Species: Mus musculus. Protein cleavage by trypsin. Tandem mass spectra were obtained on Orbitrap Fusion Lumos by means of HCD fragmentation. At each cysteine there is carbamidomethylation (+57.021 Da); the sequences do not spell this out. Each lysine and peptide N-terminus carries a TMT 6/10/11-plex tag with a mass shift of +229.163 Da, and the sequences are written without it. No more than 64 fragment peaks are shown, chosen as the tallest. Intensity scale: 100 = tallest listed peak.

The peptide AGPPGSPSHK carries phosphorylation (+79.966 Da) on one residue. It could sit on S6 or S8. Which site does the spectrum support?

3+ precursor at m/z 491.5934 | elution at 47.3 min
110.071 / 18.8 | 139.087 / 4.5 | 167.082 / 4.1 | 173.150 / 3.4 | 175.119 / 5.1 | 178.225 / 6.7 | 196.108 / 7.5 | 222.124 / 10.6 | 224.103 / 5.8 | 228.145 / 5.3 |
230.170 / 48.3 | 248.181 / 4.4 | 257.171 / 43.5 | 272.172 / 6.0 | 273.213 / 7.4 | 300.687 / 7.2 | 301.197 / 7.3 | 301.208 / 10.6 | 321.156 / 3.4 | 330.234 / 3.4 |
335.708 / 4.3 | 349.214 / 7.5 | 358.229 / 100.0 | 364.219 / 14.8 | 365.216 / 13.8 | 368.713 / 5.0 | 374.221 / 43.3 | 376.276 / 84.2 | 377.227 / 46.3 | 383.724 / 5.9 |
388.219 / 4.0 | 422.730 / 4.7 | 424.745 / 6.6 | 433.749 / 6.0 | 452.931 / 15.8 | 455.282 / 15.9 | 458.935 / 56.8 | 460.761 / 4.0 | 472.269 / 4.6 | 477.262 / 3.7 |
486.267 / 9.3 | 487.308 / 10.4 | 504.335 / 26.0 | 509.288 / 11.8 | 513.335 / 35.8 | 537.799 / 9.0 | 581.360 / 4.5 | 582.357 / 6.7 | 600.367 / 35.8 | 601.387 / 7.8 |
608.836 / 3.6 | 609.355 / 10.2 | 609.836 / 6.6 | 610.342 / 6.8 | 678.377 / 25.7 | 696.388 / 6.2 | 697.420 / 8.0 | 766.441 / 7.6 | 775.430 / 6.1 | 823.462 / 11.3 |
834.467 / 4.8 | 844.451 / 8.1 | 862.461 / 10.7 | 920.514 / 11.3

The assignment to S6 agrees with y4^2 at 349.214, y3 at 600.367 and y4 at 697.420, while the assignment to S8 does not. The site turns out to be S6: AGPPGS[Phospho]PSHK.

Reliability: almost certain, 99%
Peak assignments: y1 376.28, y2 513.34, y2^2 257.17, y3 600.37, y3^2 300.69, y4 697.42, y4^2 349.21, b1 301.21, b2 358.23, b3 455.28, b5 609.36, y3-18 582.36, y5-98 766.44, y5-98^2 383.72, y6-98 823.46, y7-98 920.51, y7-98^2 460.76, y8-98^2 509.29, y9-98^2 537.80, b6-98 678.38, b7-98 775.43, b8-98 862.46, a1 273.21, a2 330.23, a5 581.36, parent-98^3 458.94, immonium H 110.07, whole tag 230.17